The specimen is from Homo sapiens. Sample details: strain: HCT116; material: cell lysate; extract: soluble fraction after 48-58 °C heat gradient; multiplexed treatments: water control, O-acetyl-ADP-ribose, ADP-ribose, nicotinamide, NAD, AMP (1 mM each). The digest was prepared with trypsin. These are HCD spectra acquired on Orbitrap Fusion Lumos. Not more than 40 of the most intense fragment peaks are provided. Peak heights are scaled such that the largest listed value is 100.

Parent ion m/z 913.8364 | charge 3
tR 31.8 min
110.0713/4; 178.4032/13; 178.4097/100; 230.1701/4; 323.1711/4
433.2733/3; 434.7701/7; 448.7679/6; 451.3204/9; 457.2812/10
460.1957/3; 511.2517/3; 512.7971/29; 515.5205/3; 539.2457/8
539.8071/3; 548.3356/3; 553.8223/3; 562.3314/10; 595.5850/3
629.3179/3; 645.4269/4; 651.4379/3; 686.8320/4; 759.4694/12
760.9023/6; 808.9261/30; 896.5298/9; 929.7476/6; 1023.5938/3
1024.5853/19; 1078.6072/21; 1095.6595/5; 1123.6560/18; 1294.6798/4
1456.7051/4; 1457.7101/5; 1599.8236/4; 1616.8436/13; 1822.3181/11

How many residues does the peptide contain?
19 residues.

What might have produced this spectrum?
1. [TMTpro]-LLNNHQVPPQSEPESNSLK[TMTpro]: 0.99

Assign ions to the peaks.
110.0713 -> H immonium; 323.1711 -> internal PPQ; 448.7679 -> b5++; 451.3204 -> y1; 512.7971 -> b6++; 539.2457 -> internal PPQSE; 539.8071 -> y7++; 553.8223 -> b7-NH3++; 562.3314 -> b7++; 645.4269 -> b3; 651.4379 -> y3; 759.4694 -> b4; 808.9261 -> y12++; 896.5298 -> b5; 1024.5853 -> b6; 1078.6072 -> y7; 1095.6595 -> a7; 1123.6560 -> b7; 1294.6798 -> y9; 1599.8236 -> y12-NH3; 1616.8436 -> y12

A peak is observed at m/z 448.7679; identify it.
That peak, m/z 448.7679, is b5++: the first 5 residues (LLNNH), charge 2+.

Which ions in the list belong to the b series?
b3, b4, b5, b6 and b7.

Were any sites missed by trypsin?
None were missed.